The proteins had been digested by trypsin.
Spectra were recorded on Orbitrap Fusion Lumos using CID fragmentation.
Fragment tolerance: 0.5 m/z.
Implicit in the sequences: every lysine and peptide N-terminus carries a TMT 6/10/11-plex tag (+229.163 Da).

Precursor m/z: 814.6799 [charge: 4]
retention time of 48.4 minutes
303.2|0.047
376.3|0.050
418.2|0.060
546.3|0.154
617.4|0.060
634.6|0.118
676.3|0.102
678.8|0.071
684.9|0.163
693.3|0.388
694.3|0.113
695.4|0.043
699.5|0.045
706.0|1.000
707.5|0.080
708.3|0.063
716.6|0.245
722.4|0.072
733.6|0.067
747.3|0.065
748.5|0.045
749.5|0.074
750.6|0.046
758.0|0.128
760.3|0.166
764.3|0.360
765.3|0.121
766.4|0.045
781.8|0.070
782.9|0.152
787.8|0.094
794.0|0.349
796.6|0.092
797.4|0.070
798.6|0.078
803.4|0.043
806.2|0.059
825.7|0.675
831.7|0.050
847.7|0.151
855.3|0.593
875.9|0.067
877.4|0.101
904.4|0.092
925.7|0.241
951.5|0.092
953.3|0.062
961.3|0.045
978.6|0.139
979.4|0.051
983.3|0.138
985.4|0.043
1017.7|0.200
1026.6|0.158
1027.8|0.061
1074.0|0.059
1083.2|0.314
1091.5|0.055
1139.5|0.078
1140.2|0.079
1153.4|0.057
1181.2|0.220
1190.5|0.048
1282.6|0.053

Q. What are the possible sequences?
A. PADEIAVDRDVPWGVDSLITLAFQDQR (confidence 99%)

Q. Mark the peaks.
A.
m/z 303.2: y2
m/z 418.2: y3
m/z 546.3: y4
m/z 676.3: y5-NH3
m/z 693.3: y5
m/z 694.3: y5 13C
m/z 706.0: b11 2+
m/z 747.3: y6-NH3
m/z 764.3: y6
m/z 765.3: y6 13C
m/z 847.7: b13 2+
m/z 875.9: b14 2+
m/z 877.4: y7
m/z 925.7: b15 2+ or b7
m/z 978.6: y8
m/z 979.4: y8 13C
m/z 983.3: b16 2+
m/z 1017.7: b17-H2O 2+
m/z 1026.6: b17 2+
m/z 1083.2: b18 2+
m/z 1091.5: y9
m/z 1181.2: b20-H2O 2+